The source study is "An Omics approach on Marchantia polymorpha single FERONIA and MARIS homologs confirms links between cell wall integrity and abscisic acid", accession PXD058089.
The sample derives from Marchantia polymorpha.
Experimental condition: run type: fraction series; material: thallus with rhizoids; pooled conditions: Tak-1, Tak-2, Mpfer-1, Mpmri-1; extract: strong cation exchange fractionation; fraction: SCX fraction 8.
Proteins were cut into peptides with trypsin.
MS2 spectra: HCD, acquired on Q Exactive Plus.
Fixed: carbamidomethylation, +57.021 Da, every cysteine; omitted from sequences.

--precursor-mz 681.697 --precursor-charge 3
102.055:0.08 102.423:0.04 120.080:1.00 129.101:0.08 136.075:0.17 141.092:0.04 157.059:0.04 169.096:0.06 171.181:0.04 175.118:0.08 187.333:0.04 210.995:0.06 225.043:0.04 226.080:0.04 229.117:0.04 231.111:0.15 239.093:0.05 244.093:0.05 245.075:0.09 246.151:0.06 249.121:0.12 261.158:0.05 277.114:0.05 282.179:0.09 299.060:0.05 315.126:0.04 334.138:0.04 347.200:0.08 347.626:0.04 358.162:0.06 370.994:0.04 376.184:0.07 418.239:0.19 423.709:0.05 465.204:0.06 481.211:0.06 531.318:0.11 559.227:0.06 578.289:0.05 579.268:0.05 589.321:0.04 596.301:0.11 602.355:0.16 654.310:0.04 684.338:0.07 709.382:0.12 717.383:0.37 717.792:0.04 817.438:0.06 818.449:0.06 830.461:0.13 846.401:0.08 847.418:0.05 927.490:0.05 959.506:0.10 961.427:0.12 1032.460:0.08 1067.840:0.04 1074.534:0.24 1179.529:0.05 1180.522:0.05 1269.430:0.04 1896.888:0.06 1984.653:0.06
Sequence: ENAPAIIFIDEIDAIATAR (almost certain)
Theoretical neutral mass: 2042.0684 Da
Explained intensity: 61%
Organism: Marchantia polymorpha
Order taken from the database: E1-N2, P4-I6, F8-I9
Fragment ions: 102.055: a1, 120.080: immonium F, 169.096: int AP, 175.118: y1, 226.080: b2-H2O, 229.117: int ID, 244.093: b2, 245.075: int DE, 246.151: y2, 261.158: int IF, 282.179: int PAI, 315.126: b3, 347.200: y3, 376.184: int FID, 418.239: y4, 465.204: b5-H2O, 531.318: y5, 578.289: b6-H2O, 579.268: b6-NH3, 596.301: b6, 602.355: y6, 709.382: b7, 717.383: y7, 830.461: y8, 959.506: y9, 1074.534: y10